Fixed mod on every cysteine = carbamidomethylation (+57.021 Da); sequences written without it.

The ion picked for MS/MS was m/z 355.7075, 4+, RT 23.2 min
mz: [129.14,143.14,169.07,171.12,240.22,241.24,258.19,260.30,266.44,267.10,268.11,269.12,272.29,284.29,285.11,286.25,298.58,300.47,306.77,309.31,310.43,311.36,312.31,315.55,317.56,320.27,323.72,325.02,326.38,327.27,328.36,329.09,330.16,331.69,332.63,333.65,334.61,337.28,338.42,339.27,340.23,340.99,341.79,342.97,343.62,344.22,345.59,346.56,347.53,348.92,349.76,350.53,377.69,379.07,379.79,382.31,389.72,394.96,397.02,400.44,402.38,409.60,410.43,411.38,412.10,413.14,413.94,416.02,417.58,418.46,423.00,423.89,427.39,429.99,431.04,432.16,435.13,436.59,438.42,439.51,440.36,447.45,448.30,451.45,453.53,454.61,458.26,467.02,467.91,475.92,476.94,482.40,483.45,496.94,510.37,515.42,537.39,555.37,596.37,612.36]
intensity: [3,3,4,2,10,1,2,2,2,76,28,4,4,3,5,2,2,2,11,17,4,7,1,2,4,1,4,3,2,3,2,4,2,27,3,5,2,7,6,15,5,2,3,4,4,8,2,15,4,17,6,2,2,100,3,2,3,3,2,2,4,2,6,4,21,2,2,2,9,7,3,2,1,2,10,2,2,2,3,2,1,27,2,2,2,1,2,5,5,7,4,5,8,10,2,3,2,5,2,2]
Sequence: EGVAAVDKLHKPR, fairly confident
Mods: none
Molecular formula: C62H106N20O18
Monoisotopic mass: 1418.7994 Da
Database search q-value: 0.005
Protein match: LEM domain-containing protein (A0A8W8LRI5)
Location: 43-55
Taxon: Magallana gigas
Neutral mass: 1418.801 Da
Residues whose order the peaks leave open: D7-R13
Assigned peaks: 447.45 [y7++] | 496.94 [y8++] | 331.69 [y8+++] | 379.07 [y10+++] | 412.10 [y11+++] | 431.04 [y12+++] | 339.27 [b4-H2O]

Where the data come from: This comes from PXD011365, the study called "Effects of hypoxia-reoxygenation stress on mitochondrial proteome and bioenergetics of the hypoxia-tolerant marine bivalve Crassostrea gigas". The sample was prepared from Magallana gigas. Sample details: material: gill mitochondria; extract: phosphoprotein-enriched mitochondrial proteins. Protein digestion was performed with trypsin. The technique used to fragment the peptides was CID. Fragments were measured at unit resolution, so match them within 0.5 m/z.